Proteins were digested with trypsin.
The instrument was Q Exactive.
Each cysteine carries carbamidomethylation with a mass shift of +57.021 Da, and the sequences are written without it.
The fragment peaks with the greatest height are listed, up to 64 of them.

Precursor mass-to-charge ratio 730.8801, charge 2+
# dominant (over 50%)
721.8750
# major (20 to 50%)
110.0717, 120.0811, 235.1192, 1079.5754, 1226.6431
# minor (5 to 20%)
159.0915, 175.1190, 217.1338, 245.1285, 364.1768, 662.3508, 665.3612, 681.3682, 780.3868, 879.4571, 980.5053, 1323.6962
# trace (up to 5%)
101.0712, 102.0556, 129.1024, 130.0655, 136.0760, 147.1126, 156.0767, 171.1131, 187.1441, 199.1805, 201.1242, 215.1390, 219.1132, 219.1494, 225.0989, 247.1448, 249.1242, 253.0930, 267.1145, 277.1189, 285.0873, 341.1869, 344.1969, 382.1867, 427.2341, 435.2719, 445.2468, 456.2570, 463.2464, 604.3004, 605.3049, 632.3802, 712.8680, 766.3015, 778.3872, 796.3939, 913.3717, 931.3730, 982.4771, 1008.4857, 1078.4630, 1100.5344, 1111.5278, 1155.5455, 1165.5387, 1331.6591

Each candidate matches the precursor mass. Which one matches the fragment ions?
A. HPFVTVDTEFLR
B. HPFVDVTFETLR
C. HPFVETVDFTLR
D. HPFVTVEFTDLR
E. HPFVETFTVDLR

The answer is HPFVTVDTEFLR, option A. b and y ions matched in the spectrum: 15 for A, 10 for B, 8 for C, 12 for D and 8 for E.

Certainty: very high
Labelled peaks: 175.1190: y1+, 435.2719: y3+, 665.3612: y5+, 780.3868: y6+, 879.4571: y7+, 980.5053: y8+, 1079.5754: y9+, 1226.6431: y10+, 1323.6962: y11+, 662.3508: y11++, 235.1192: b2+, 382.1867: b3+, 681.3682: b6+, 341.1869: b6++, 796.3939: b7+, 605.3049: y10-NH3++, 364.1768: b3-H2O+, 463.2464: b4-H2O+, 778.3872: b7-H2O+, 1008.4857: b9-H2O+, 1155.5455: b10-H2O+, 721.8750: p-H2O++, 201.1242: int. VT, 217.1338: int. PF-CO, 219.1494: int. FV-CO, 245.1285: int. PF, 247.1448: int. FV, 249.1242: int. EF-CO, 277.1189: int. EF, 344.1969: int. PFV, 445.2468: int. PFVT, 102.0556: immonium E, 110.0717: immonium H, 120.0811: immonium F